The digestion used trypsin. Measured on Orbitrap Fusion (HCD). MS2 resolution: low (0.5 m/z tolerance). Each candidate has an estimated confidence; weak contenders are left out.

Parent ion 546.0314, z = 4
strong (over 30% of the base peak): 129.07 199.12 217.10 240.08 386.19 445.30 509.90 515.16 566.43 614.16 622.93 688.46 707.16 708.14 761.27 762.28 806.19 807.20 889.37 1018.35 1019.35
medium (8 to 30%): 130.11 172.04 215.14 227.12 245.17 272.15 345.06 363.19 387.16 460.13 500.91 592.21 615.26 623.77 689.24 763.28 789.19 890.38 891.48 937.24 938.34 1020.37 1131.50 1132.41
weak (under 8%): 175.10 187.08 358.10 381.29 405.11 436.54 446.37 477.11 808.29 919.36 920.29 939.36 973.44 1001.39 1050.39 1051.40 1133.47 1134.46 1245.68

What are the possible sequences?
{"KSFNDDVMLIEKFVENPR": "99%"}

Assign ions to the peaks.
y6	761.27
y10²⁺	622.93
b6	707.16
y9²⁺	566.43
y6 13C	762.28
y7²⁺	445.30
y11²⁺	688.46
b7	806.19
y8	1018.35
y5	614.16
y7	889.37
y4	515.16
b6 13C	708.14
y8²⁺	509.90
y3	386.19
y8 13C	1019.35
b7 13C	807.20
b8	937.24
b5	592.21
y7 13C	890.38
y2	272.15
b8 13C	938.34
b3-H2O	345.06
y3 13C	387.16
b7-NH3	789.19
b4-NH3	460.13
b3	363.19
y9	1131.50
b4	477.11
y1	175.10
y6²⁺	381.29
y8-NH3	1001.39
b9	1050.39
b8-NH3	920.29
b8-H2O	919.36

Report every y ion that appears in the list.
y1, y2, y3, y4, y5, y6, y7, y8, y9, y10 and y11.